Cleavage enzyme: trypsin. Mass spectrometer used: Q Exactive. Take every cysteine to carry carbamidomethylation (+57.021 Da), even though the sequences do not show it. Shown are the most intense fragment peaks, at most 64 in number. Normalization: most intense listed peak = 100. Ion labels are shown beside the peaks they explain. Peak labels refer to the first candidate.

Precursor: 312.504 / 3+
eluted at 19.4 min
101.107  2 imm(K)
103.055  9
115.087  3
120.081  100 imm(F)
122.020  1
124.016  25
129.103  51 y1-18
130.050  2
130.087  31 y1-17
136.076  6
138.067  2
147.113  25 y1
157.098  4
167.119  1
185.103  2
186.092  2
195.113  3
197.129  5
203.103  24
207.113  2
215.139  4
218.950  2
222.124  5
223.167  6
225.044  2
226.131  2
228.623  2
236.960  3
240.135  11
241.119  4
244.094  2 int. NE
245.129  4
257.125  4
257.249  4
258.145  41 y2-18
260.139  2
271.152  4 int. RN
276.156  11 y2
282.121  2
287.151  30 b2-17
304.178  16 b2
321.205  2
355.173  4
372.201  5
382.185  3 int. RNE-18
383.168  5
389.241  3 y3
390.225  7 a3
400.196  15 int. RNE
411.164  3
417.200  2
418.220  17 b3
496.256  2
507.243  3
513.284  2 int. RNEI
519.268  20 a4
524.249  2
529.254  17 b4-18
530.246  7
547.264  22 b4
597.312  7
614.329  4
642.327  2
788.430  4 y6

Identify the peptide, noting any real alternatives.
FRNEIEK
How sure: 0.99

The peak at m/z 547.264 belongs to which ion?
It is b4 at m/z 547.264: the first 4 residues (FRNE), charge 1+.

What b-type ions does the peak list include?
b2, b3 and b4.

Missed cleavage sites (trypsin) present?
Yes, 1; the enzyme did not cut after R2.

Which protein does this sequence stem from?
Glutaconate CoA-transferase subunit A (HMPREF9195_01431, A0AA87NU66, Treponema medium), residues 87 to 93.